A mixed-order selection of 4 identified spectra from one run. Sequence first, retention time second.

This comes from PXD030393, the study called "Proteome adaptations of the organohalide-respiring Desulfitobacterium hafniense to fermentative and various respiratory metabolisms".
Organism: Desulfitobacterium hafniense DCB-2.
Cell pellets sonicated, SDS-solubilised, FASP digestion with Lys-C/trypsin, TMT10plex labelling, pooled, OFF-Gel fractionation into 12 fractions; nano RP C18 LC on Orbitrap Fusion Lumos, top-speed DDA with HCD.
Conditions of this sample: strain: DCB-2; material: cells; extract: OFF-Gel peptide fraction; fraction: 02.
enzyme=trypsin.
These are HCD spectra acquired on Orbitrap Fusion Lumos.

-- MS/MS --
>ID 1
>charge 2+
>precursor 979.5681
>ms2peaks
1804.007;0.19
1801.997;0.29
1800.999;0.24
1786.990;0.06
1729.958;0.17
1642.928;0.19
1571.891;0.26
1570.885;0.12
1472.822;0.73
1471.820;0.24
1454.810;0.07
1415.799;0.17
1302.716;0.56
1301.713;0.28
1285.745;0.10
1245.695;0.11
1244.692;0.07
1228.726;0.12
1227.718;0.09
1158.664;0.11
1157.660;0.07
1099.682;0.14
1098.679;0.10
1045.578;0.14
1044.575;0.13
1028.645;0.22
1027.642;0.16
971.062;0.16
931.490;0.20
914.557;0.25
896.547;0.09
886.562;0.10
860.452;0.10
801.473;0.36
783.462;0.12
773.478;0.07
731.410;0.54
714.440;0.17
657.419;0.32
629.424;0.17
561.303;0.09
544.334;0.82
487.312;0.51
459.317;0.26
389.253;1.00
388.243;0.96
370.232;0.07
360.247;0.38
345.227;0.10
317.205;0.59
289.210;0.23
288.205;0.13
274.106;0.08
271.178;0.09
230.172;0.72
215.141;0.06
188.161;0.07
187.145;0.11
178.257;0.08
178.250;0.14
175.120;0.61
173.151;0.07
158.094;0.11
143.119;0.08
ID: [TMT6plex]-SAVGIGSLLAEGIGDTLR
Assignment confidence: 0.99
Fragment ions: 175.120 = y1, 288.205 = y2, 389.253 = y3, 561.303 = y5, 731.410 = y7, 860.452 = y8, 931.490 = y9, 1044.575 = y10, 1157.660 = y11, 1244.692 = y12, 1301.713 = y13, 1471.820 = y15, 1570.885 = y16, 317.205 = b1, 388.243 = b2, 487.312 = b3, 544.334 = b4, 657.419 = b5, 714.440 = b6, 801.473 = b7, 914.557 = b8, 1027.642 = b9, 1098.679 = b10, 1227.718 = b11, 158.094 = y1-NH3, 271.178 = y2-NH3, 370.232 = b2-H2O, 783.462 = b7-H2O, 896.547 = b8-H2O, 289.210 = a1, 360.247 = a2, 459.317 = a3, 629.424 = a5, 773.478 = a7, 886.562 = a8, 971.062 = precursor-NH3(2+), 187.145 = internal-TL-CO, 215.141 = internal-TL, 274.106 = internal-GDT, 230.172 = intact tag, 1045.578 = y10 13C, 1228.726 = b11 13C
RT: 120.6 min

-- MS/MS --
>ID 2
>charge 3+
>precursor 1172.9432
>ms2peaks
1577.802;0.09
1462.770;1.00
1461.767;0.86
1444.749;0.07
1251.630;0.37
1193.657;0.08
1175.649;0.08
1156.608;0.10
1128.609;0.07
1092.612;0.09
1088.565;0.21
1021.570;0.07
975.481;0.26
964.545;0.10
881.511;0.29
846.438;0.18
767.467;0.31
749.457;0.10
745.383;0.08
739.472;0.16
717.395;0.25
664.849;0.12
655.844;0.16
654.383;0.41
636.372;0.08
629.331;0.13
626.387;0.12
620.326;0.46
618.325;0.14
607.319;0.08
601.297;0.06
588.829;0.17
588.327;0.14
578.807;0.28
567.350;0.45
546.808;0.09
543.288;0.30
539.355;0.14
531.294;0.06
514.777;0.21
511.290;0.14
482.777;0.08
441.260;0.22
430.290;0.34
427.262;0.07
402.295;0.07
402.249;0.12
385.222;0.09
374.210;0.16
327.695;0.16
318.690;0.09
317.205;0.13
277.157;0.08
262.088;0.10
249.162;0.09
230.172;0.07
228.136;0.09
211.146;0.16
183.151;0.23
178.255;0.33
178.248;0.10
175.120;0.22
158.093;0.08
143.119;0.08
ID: [TMT6plex]-SLHSINM[Oxidation]GATAVGTGLNADPIYIEEVSENLR
Assignment confidence: 0.99
Fragment ions: 175.120 = y1, 402.249 = y3, 531.294 = y4, 618.325 = y5, 717.395 = y6, 846.438 = y7, 975.481 = y8, 1088.565 = y9, 1251.630 = y10, 1461.767 = y12, 317.205 = b1, 430.290 = b2, 567.350 = b3, 654.383 = b4, 327.695 = b4(2+), 767.467 = b5, 881.511 = b6, 441.260 = b6(2+), 514.777 = b7(2+), 543.288 = b8(2+), 1156.608 = b9, 578.807 = b9(2+), 629.331 = b10(2+), 664.849 = b11(2+), 158.093 = y1-NH3, 385.222 = y3-NH3, 601.297 = y5-NH3, 1444.749 = y12-NH3, 636.372 = b4-H2O, 318.690 = b4-H2O(2+), 749.457 = b5-H2O, 964.545 = b7-CH4SO, 1021.570 = b8-CH4SO, 1092.612 = b9-CH4SO, 1193.657 = b10-CH4SO, 620.326 = b10-H2O(2+), 655.844 = b11-H2O(2+), 402.295 = a2, 539.355 = a3, 626.387 = a4, 739.472 = a5, 1128.609 = a9, 183.151 = internal-PI-CO, 211.146 = internal-PI, 228.136 = internal-IN, 249.162 = internal-IY-CO, 262.088 = internal-NM[Oxidation], 277.157 = internal-IY, 374.210 = internal-PIY, 745.383 = internal-PIYIEE, 230.172 = intact tag, 1462.770 = y12 13C
RT: 104.9 min

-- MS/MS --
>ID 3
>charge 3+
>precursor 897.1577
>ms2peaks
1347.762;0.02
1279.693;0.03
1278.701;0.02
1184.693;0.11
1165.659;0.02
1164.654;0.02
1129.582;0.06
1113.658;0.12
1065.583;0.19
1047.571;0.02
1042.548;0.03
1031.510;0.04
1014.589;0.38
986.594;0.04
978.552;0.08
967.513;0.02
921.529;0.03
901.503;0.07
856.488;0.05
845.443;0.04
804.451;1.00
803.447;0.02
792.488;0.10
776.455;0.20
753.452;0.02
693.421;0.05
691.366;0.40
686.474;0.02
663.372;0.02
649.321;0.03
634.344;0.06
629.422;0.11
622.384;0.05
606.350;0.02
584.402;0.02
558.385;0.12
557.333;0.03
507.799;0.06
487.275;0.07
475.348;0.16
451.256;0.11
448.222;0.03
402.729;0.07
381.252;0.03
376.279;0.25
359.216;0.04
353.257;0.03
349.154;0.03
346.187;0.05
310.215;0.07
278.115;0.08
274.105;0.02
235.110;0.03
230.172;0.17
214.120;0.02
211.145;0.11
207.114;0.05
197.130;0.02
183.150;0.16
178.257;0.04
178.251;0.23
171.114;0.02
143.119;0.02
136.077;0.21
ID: [TMT6plex]-EQFGLPIVAYNVSGEYAM[Oxidation]VK[TMT6plex]
Assignment confidence: 0.99
Fragment ions: 376.279 = y1, 475.348 = y2, 622.384 = y3, 693.421 = y4, 856.488 = y5, 1042.548 = y7, 1129.582 = y8, 359.216 = b1, 487.275 = b2, 634.344 = b3, 691.366 = b4, 804.451 = b5, 901.503 = b6, 1014.589 = b7, 1113.658 = b8, 1184.693 = b9, 1347.762 = b10, 558.385 = y3-CH4SO, 629.422 = y4-CH4SO, 792.488 = y5-CH4SO, 921.529 = y6-CH4SO, 967.513 = y6-H2O, 978.552 = y7-CH4SO, 1065.583 = y8-CH4SO, 1164.654 = y9-CH4SO, 1278.701 = y10-CH4SO, 606.350 = a3, 663.372 = a4, 776.455 = a5, 986.594 = a7, 143.119 = internal-GL-CO, 171.114 = internal-GL, 183.150 = internal-LP-CO, 207.114 = internal-AY-CO, 211.145 = internal-LP, 214.120 = internal-NV, 235.110 = internal-AY, 274.105 = internal-SGE, 278.115 = internal-YN, 310.215 = internal-PIV, 349.154 = internal-AYN, 381.252 = internal-GLPI, 448.222 = internal-VAYN, 136.077 = imm(Y), 230.172 = intact tag, 1165.659 = y9-CH4SO 13C, 1279.693 = y10-CH4SO 13C
RT: 113.9 min

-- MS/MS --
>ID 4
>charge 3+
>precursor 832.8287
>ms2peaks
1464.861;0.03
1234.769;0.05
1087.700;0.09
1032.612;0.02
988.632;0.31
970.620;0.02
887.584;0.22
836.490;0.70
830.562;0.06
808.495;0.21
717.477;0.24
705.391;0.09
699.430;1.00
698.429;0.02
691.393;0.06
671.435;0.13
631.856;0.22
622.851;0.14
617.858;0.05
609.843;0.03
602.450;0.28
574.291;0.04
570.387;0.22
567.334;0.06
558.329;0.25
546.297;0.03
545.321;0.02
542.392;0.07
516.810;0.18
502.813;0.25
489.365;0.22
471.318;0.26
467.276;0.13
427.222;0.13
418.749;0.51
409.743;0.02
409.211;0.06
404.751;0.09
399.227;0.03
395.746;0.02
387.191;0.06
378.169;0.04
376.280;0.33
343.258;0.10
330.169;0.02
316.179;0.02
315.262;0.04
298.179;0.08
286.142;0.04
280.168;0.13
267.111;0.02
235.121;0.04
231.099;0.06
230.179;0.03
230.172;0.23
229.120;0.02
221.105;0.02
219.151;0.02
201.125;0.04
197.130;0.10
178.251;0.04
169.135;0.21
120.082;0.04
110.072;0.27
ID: [TMT6plex]-IQVEHPVTEFVTGIDLLK[TMT6plex]
Assignment confidence: 0.99
Fragment ions: 376.280 = y1, 489.365 = y2, 602.450 = y3, 717.477 = y4, 830.562 = y5, 887.584 = y6, 988.632 = y7, 1087.700 = y8, 1234.769 = y9, 1464.861 = y11, 343.258 = b1, 471.318 = b2, 570.387 = b3, 699.430 = b4, 836.490 = b5, 418.749 = b5(2+), 467.276 = b6(2+), 1032.612 = b7, 516.810 = b7(2+), 567.334 = b8(2+), 631.856 = b9(2+), 705.391 = b10(2+), 970.620 = y7-H2O, 409.743 = b5-H2O(2+), 558.329 = b8-H2O(2+), 622.851 = b9-H2O(2+), 315.262 = a1, 542.392 = a3, 671.435 = a4, 808.495 = a5, 169.135 = internal-PV-CO, 197.130 = internal-PV, 201.125 = internal-VT, 229.120 = internal-VE, 231.099 = internal-TE, 235.121 = internal-HP, 267.111 = internal-EH, 280.168 = internal-PVT-H2O, 286.142 = internal-GID, 298.179 = internal-PVT, 330.169 = internal-VTE, 378.169 = internal-TEF, 387.191 = internal-TGID, 399.227 = internal-GIDL, 427.222 = internal-PVTE, 574.291 = internal-PVTEF, 110.072 = imm(H), 120.082 = imm(F), 230.172 = intact tag
RT: 115.5 min